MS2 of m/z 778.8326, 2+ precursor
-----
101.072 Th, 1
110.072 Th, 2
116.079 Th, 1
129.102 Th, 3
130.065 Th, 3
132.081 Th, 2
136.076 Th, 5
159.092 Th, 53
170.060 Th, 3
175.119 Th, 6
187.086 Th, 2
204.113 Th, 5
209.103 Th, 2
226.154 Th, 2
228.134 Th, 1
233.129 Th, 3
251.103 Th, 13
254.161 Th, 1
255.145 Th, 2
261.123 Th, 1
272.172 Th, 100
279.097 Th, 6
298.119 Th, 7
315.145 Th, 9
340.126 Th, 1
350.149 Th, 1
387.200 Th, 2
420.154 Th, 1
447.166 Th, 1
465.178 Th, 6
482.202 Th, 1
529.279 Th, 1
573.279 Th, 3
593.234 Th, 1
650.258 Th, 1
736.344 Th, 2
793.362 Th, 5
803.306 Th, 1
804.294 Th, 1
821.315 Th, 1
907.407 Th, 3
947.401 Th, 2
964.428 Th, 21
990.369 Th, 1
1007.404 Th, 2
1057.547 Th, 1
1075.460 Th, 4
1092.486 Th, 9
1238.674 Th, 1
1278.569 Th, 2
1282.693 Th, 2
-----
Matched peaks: y1 +R (175.119); y2 +P (272.172); y3 +D (387.200); y4 +W (573.279); y5 +Y (736.344); y6 +G (793.362); y7 +N (907.407); y8 +G (964.428); y9 +Q (1092.486); y10 +W (1278.569); b2 +DY (279.097); b3 +W (465.178); b4 +Q (593.234); b5 +G (650.258); b7 +NG (821.315); y2-H2O (254.161); y2-NH3 (255.145); y8-NH3 (947.401); y9-NH3 (1075.460); b3-H2O (447.166); b7-H2O (803.306); b7-NH3 (804.294); a2 (251.103); internal WQ (315.145); internal YW (350.149); imm Q (101.072); imm Y (136.076); imm W (159.092)
Putative IDs:
1) DYWQGNGYWDPR, 99%
PTMs: none; Elemental formula: C72H89N19O21; Monoisotopic mass: 1555.6480 Da; Backbone bonds with an ion: 10 of 11; Protein match: Histone-lysine N-methyltransferase SETD2 (SETD2, Q9BYW2); Organism: Homo sapiens

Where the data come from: Species of origin: Homo sapiens. Sample conditions: strain: HEK293T; medium: DMEM with 10% fetal calf serum and 2 mM glutamine; method: Q Exactive, HCD, label-free. Digested with trypsin. The technique used to fragment the peptides was HCD.